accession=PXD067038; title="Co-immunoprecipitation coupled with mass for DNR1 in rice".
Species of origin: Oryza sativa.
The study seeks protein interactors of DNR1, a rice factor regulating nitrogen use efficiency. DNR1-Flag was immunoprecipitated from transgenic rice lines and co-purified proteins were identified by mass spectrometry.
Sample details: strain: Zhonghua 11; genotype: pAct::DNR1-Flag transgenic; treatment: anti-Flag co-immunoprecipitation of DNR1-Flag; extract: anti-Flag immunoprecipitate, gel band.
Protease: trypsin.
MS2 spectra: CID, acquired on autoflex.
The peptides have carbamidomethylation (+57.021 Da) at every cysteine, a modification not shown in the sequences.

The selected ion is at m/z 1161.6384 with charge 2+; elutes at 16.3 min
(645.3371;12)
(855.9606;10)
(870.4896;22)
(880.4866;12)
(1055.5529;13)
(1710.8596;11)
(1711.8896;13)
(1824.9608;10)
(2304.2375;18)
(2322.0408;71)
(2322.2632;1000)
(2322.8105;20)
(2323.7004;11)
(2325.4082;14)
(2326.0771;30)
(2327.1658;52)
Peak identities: 645.3371 y5; 855.9606 y16++; 870.4896 y7; 880.4866 b9; 1055.5529 y20++; 1824.9608 y17; 2322.2632 parent
Best candidate: LVSVVNPGNPSGAFIPKPMLER (confidence 0.90)
Mods: none
Molecular formula: C105H172N28O29S
Calculated mass: 2321.2566 Da
Precursor error: +2.4 ppm
Matched intensity: 82%
Backbone bonds with an ion: 6 of 21
Precursor neutral mass: 2321.262 Da
Residues the ladder does not order: L1-V2, S3-V5, P7-N9, P10-I15, P16-K17, P18-R22